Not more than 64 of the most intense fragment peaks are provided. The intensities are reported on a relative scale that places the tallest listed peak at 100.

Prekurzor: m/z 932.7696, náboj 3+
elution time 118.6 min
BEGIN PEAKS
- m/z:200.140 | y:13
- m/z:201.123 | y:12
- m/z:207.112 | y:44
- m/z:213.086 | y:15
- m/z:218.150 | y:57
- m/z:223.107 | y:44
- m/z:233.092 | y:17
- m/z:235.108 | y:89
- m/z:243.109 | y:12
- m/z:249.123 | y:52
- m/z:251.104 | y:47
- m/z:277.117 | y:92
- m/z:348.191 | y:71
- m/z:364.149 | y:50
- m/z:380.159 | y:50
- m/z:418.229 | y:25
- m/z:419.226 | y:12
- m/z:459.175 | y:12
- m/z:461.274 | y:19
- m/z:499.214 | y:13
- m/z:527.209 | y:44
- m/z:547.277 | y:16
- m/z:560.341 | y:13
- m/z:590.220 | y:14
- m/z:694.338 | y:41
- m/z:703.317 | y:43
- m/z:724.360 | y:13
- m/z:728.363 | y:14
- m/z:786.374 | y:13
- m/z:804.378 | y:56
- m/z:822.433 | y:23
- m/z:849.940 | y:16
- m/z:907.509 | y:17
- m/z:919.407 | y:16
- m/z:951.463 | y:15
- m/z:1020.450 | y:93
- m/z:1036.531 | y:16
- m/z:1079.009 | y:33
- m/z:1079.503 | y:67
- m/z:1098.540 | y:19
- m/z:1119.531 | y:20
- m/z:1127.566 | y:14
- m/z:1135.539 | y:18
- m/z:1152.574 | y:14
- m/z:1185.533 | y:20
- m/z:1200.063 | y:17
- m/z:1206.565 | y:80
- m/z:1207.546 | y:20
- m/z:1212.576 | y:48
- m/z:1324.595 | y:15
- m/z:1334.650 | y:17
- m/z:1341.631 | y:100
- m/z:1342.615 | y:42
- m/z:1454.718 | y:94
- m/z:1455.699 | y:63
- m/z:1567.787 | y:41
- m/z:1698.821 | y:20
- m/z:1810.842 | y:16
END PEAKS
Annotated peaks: 218.15 is y2, 418.23 is y4, 547.28 is y5, 694.34 is y6, 822.43 is y7, 951.46 is y8, 1098.54 is y9, 1212.58 is y10, 1341.63 is y11, 1454.72 is y12, 1567.79 is y13, 1698.82 is y14, 849.94 is y14^2+, 1079.01 is y18^2+, 1135.54 is y19^2+, 1200.06 is y20^2+, 251.10 is b2, 527.21 is b4, 1342.62 is b11, 1455.70 is b12, 200.14 is y2-H2O, 201.12 is y2-NH3, 1810.84 is y15-NH3, 233.09 is b2-H2O, 380.16 is b3-H2O, 1324.60 is b11-H2O, 223.11 is a2, 499.21 is a4, 207.11 is int(SF-CO), 235.11 is int(SF), 243.11 is int(NQ), 249.12 is int(FE-CO), 277.12 is int(FE), 364.15 is int(SFE), 1079.50 is y18^2+ iso1
Call: YSFEISNQEMLLENFEKFEAEAK, very strong, 99%
PTMs: none; Elemental formula: C126H186N28O42S; Mass error: -4.7 ppm; Organism: Streptococcus mutans; Order taken from the database: Y1-S2, S6-E9, A20-E21, A22-K23

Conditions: Organism(s): Streptococcus mutans serotype C. Experimental condition: material: cytoplasmic membrane; medium: Terleckyj defined medium; genotype: srtA deletion. Protein cleavage by trypsin. Recorded on Q Exactive HF.